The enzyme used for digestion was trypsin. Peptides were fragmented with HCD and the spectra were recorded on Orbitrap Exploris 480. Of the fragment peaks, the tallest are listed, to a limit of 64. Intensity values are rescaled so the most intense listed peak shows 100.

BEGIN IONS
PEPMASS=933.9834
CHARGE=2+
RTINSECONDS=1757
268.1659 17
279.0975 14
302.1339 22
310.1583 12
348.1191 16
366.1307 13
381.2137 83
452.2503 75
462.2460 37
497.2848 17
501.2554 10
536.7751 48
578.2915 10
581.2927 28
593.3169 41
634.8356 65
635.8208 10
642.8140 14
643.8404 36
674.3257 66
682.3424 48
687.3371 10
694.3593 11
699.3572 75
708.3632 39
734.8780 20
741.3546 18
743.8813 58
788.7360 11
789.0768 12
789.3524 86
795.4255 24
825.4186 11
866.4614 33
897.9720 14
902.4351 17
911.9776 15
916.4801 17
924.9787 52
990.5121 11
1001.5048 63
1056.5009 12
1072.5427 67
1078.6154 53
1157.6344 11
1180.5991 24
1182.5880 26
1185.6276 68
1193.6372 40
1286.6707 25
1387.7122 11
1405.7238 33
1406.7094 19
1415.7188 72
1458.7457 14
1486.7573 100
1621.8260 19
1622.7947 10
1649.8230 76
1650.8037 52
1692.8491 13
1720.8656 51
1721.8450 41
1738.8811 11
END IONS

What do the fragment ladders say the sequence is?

The uncharged mass of the precursor at m/z 933.9834 (2+) is 1865.952 Da.

y series | from C-terminus | start H2O + H+ (19.018):
y? 381.2137: +362.1959 = residues left unassigned
y? 452.2503: +71.0366 = A
y? 581.2927: +129.0424 = E
y? 682.3424: +101.0497 = T
y? 795.4255: +113.0831 = L/I
y? 866.4614: +71.0359 = A
y? 1078.6154: +212.1540 = a gap that fits L/I + V (order open)
y? 1193.6372: +115.0218 = D
y? 1405.7238: +212.0866 = a gap that fits D + P (order open)
What is left from the last y ion to MH+: 461.24 = residues left unassigned

b ladder, read from the N-terminal end, beginning with a proton (1.007):
b? 462.2460: +461.2387 = residues left unassigned
b? 674.3257: +212.0797 = a gap that fits D + P (order open)
b? 789.3524: +115.0267 = D
b? 902.4351: +113.0827 = L/I
b? 1001.5048: +99.0697 = V
b? 1072.5427: +71.0379 = A
b? 1185.6276: +113.0849 = L/I
b? 1286.6707: +101.0431 = T
b? 1415.7188: +129.0481 = E
b? 1486.7573: +71.0385 = A
b? 1649.8230: +163.0657 = Y
b? 1720.8656: +71.0426 = A
Subtract the last b ion from the whole peptide (MH+, less water): 128.08 = K

So far the sequence reads [gap 461.2387][gap 212.0797]DLVALTEAYAK, with masses in place of the unread parts. L = Leu or Ile.

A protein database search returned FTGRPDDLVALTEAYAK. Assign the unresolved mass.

FTGR weighs 461.239, for the gap of 461.2387.
PD weighs 212.080, for the gap of 212.0797.
The peptide's calculated mass is 1865.952 Da.

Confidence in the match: 0.99
Assignments: 381.21 y3; 452.25 y4; 581.29 y5; 682.34 y6; 795.43 y7; 866.46 y8; 1078.62 y10; 1193.64 y11; 1405.72 y13; 462.25 b4; 674.33 b6; 789.35 b7; 902.44 b8; 1001.50 b9; 501.26 b9++; 1072.54 b10; 536.78 b10++; 1185.63 b11; 593.32 b11++; 1286.67 b12; 643.84 b12++; 1415.72 b13; 708.36 b13++; 1486.76 b14; 743.88 b14++; 1649.82 b15; 825.42 b15++; 1720.87 b16; 1387.71 y13-H2O; 694.36 y13-H2O++; 634.84 b12-H2O++; 699.36 b13-H2O++; 734.88 b14-H2O++; 1157.63 a11; 1621.83 a15; 1692.85 a16; 924.98 precursor-H2O++; 302.13 internal TEA